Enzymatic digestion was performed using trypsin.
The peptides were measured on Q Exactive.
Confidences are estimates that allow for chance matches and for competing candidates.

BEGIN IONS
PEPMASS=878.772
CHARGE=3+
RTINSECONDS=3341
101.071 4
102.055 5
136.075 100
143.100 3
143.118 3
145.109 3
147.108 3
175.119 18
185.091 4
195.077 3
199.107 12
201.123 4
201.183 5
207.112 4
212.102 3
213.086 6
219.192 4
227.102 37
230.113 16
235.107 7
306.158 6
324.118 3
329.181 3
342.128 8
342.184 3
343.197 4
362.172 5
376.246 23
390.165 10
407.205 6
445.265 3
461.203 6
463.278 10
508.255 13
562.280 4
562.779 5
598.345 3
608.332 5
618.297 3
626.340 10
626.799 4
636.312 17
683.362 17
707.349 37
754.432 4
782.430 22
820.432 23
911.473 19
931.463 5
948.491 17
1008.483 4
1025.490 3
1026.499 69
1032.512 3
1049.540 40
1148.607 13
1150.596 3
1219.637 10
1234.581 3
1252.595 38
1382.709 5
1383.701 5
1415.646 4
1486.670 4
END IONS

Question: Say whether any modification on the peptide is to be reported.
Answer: Yes (an iTRAQ 8-plex tag on the N-terminus).

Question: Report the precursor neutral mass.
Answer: Neutral mass: 2633.294 Da; formula: (m/z − 1.00728) × 3.

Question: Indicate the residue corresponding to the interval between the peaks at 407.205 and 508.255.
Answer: Spacing 101.050 -> threonine (T), residue mass 101.048.

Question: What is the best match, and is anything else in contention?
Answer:
#1 [iTRAQ8plex]-ASYGVEDPEYAVTQLAQTTMR (confidence 99%)

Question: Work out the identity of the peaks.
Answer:
m/z 101.07: Q immonium
m/z 102.06: E immonium
m/z 136.08: Y immonium
m/z 175.12: y1
m/z 185.09: int DP-28
m/z 199.11: int PE-28
m/z 201.12: int VT
m/z 207.11: int YA-28
m/z 212.10: int TQ-18
m/z 213.09: int DP
m/z 227.10: int PE
m/z 230.11: int TQ
m/z 235.11: int YA
m/z 306.16: y2
m/z 324.12: int EDP-18
m/z 329.18: int VTQ
m/z 342.13: int EDP
m/z 343.20: int TQL
m/z 376.25: b1
m/z 390.17: int PEY
m/z 407.21: y3
m/z 445.27: b2-18
m/z 461.20: int PEYA
m/z 463.28: b2
m/z 508.26: y4
m/z 598.35: a3
m/z 608.33: b3-18
m/z 618.30: y5-18
m/z 626.34: b3
m/z 636.31: y5
m/z 683.36: b4
m/z 707.35: y6
m/z 754.43: a5
m/z 782.43: b5
m/z 820.43: y7
m/z 911.47: b6
m/z 931.46: y8-17
m/z 948.49: y8
m/z 1008.48: b7-18
m/z 1026.50: b7
m/z 1032.51: y9-17
m/z 1049.54: y9
m/z 1148.61: y10
m/z 1219.64: y11
m/z 1234.58: b9-18
m/z 1252.60: b9
m/z 1382.71: y12
m/z 1383.70: y12+i
m/z 1415.65: b10